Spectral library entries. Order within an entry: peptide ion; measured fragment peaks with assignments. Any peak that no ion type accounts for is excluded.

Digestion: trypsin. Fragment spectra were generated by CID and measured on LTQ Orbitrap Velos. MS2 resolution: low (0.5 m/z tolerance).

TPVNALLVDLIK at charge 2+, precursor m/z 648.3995
280.26 ... 5.19 (b3-H2O)
298.20 ... 11.57 (b3)
373.36 ... 12.73 (y3)
395.33 ... 6.17 (b4-NH3)
412.25 ... 12.20 (b4)
465.26 ... 8.49 (b5-H2O)
466.34 ... 9.74 (b5-NH3)
483.26 ... 27.00 (b5)
488.35 ... 33.30 (y4)
489.34 ... 7.02 (y4 13C)
568.39 ... 5.89 (a6)
578.31 ... 9.32 (b6-H2O)
579.33 ... 11.51 (b6-NH3)
580.34 ... 5.03 (b6-NH3 13C)
587.42 ... 42.50 (y5)
588.50 ... 13.27 (y5 13C)
596.31 ... 12.67 (b6)
598.05 ... 91.94 (y11++)
639.69 ... 85.30 (p-H2O++)
691.45 ... 6.07 (b7-H2O)
692.49 ... 9.04 (b7-NH3)
700.53 ... 66.85 (y6)
701.56 ... 20.84 (y6 13C)
709.47 ... 10.41 (b7)
791.58 ... 9.40 (b8-NH3)
808.62 ... 15.75 (b8)
809.60 ... 5.67 (b8 13C)
813.57 ... 91.46 (y7)
814.61 ... 30.69 (y7 13C)
884.63 ... 57.08 (y8)
885.62 ... 24.08 (y8 13C)
923.53 ... 22.62 (b9)
924.58 ... 5.72 (b9 13C)
998.65 ... 100.00 (y9)
999.65 ... 37.82 (y9 13C)
1036.60 ... 12.89 (b10)
1097.75 ... 36.96 (y10)
1098.76 ... 17.87 (y10 13C)
1149.77 ... 10.05 (b11)
1150.78 ... 6.74 (b11 13C)
How sure: secure